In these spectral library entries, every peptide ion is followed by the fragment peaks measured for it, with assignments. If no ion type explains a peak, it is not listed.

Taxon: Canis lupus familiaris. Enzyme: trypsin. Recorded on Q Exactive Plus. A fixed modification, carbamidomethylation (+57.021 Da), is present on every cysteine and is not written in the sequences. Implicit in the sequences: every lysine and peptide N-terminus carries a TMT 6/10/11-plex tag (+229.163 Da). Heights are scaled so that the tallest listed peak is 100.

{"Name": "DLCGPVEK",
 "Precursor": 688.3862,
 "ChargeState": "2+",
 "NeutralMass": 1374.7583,
 "msms": [[133.043,5,"imm C(cam)"],[230.170,100,"whole tag"],[345.197,50,"b1"],[376.276,41,"y1"],[430.287,12,"a2"],[458.282,15,"b2"],[505.319,21,"y2"],[590.317,10,"a3"],[618.310,20,"b3"],[675.333,14,"b4"],[679.383,6,"precursor-H2O++"],[701.439,12,"y4"],[758.461,20,"y5"],[871.458,8,"b6"],[918.490,12,"y6"],[1000.497,9,"b7"],[1031.578,10,"y7"]]}
Conf.: confident, 99%

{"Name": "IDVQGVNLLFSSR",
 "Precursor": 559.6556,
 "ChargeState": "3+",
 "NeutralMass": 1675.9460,
 "msms": [[101.071,19,"imm Q"],[120.081,100,"imm F"],[157.097,11,"int. GV"],[158.092,15,"y1-NH3"],[175.119,28,"y1"],[200.139,20,"int. VQ-CO"],[228.134,11,"int. VQ"],[230.170,73,"whole tag"],[262.151,10,"y2"],[315.260,10,"a1"],[332.156,9,"y3-NH3"],[343.254,15,"b1"],[349.183,17,"y3"],[458.280,73,"b2"],[496.251,53,"y4"],[557.349,42,"b3"],[609.334,59,"y5"],[685.409,36,"b4"],[722.419,20,"y6"],[725.398,9,"b5-NH3"],[742.430,75,"b5"],[836.464,39,"y7"],[841.499,15,"b6"],[955.535,17,"b7"]]}
Conf.: confident, 99%

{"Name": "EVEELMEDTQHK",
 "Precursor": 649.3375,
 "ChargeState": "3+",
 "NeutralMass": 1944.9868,
 "msms": [[101.071,17,"imm Q"],[102.055,33,"imm E"],[104.053,42,"imm M"],[110.072,82,"imm H"],[189.086,4,"int. DT-CO"],[199.071,4,"int. DT-H2O"],[217.082,5,"int. DT"],[227.066,5,"int. ED-H2O"],[230.113,4,"int. TQ"],[230.170,100,"whole tag"],[245.076,5,"int. ED"],[257.171,40,"y2++"],[261.090,9,"int. ME"],[312.688,19,"y3-NH3++"],[331.217,7,"a1"],[359.214,20,"b1"],[371.725,9,"y4++"],[376.117,5,"int. MED"],[376.276,96,"y1"],[429.237,8,"y5++"],[458.281,16,"b2"],[513.335,68,"y2"],[587.324,30,"b3"],[624.369,15,"y3-NH3"],[641.396,9,"y3"],[643.328,7,"precursor-H2O+++"],[643.667,10,"precursor-NH3+++"],[688.371,14,"a4"],[716.366,80,"b4"],[742.440,10,"y4"],[801.456,8,"a5"],[829.450,63,"b5"],[857.469,11,"y5"],[960.492,18,"b6"],[986.514,8,"y6"],[1089.532,9,"b7"],[1204.559,16,"b8"]]}
Conf.: confident, 99%

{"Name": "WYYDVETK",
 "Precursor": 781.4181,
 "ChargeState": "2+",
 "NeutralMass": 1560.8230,
 "msms": [[102.055,5,"imm E"],[136.076,17,"imm Y"],[159.091,11,"imm W"],[230.170,100,"whole tag"],[376.276,26,"y1"],[388.254,7,"a1"],[416.249,14,"b1"],[477.324,8,"y2"],[551.319,3,"a2"],[579.310,5,"b2"],[606.364,7,"y3"],[705.432,10,"y4"],[742.369,3,"b3"],[802.448,3,"y5-H2O"],[820.464,5,"y5"],[857.399,13,"b4"],[983.509,4,"y6"],[1085.510,3,"b6"],[1146.582,5,"y7"]]}
Conf.: confident, 99%